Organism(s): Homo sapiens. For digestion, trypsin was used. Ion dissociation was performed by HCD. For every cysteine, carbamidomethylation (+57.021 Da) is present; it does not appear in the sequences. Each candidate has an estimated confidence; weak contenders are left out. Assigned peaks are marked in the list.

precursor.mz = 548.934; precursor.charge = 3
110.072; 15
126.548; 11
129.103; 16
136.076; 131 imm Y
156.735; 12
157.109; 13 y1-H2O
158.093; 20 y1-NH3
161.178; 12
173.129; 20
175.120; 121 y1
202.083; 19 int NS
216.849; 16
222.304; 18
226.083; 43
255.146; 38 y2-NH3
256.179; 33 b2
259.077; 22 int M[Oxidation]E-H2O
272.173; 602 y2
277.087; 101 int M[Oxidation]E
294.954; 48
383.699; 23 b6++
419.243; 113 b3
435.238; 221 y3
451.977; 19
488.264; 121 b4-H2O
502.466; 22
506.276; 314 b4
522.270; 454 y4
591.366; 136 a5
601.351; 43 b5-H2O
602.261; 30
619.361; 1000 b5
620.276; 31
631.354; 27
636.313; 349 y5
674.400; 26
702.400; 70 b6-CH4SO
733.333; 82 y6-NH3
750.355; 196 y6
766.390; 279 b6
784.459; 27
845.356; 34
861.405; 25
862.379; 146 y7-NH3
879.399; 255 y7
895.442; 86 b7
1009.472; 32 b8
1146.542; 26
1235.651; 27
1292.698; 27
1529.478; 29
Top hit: RVYSLM[Oxidation]ENNSYPR, probability 0.99
Mods: oxidation on M6
Chemical formula: C70H109N21O23S
Calculated mass: 1643.7726 Da
Cleavages seen: 11 of 12
Source protein: Regulator of G-protein signaling 2 (RGS2, P41220)
Position in protein: 176-188